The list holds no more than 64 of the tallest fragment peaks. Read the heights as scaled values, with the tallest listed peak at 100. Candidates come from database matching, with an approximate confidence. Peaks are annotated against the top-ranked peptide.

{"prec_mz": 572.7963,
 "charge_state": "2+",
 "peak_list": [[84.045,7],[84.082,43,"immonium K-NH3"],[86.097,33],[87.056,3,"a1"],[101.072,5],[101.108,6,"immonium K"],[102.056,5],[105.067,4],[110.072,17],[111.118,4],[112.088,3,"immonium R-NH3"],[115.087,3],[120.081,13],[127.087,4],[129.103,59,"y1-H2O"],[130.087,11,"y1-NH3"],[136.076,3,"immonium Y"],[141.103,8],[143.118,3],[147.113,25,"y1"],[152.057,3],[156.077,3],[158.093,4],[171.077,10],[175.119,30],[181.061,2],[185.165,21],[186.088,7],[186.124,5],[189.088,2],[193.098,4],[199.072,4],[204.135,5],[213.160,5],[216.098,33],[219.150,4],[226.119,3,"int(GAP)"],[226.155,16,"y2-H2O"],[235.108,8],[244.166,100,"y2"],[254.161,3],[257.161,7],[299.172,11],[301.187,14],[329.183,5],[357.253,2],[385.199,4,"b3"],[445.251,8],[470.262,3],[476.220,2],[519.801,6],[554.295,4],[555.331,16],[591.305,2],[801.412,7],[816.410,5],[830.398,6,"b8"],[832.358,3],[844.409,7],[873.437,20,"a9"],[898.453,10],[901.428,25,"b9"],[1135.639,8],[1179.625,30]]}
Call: [+57.0215]-GNRPGYAGAPK [long shot]
Measured neutral mass: 1143.578 Da

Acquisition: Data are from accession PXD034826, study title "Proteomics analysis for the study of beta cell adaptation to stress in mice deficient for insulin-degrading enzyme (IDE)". Source species: Mus musculus. Experimental condition: strain: NOD; material: pancreatic islets. Enzyme used for proteolysis: trypsin. What were the spectra measured on? timsTOF. The peak lists were processed by MaxQuant, which moves fragments of known charge to their 1+ m/z.